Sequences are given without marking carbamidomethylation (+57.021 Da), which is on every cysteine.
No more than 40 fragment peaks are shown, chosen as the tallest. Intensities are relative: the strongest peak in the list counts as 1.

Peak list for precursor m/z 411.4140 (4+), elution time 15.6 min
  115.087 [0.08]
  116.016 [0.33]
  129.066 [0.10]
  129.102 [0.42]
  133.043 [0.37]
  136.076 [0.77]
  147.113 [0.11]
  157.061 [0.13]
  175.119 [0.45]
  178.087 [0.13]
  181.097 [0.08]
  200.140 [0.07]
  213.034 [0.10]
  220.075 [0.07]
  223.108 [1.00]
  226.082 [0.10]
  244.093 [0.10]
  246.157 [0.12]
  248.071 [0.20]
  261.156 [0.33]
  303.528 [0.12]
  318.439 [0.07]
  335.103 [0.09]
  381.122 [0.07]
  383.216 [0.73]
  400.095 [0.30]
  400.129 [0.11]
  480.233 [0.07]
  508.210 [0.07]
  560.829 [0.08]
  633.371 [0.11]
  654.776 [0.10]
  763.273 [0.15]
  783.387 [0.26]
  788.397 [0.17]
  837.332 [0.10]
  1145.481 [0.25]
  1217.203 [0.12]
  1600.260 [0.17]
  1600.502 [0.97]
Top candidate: SCSYCSDERDHAR
Certainty: 99%
Close rivals: nothing close
Mods: only the fixed ones
Theoretical neutral mass: 1641.6260 Da
Matched intensity: 38%
Bonds covered: 7 of 12
Taxon: Schistosoma mansoni
Precursor neutral mass: 1641.627 Da
Order not fixed by the main ion series: S1-C2, C5-D7, E8-D10
Fragment annotation:
| m/z | ion |
|---|---|
| 175.119 | y(1) |
| 246.157 | y(2) |
| 383.216 | y(3) |
| 783.387 | y(6) |
| 1145.481 | y(9) |
| 654.776 | y(10)²⁺ |
| 248.071 | b(2) |
| 335.103 | b(3) |
| 480.233 | y(4)-H2O |
| 220.075 | a(2) |
| 133.043 | immonium C(cam) |
| 136.076 | immonium Y |

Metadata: The sample under study is from Schistosoma mansoni. Recorded for this sample: material: esophageal fragment; time: adult, 45 days after mouse infection. Digest: trypsin.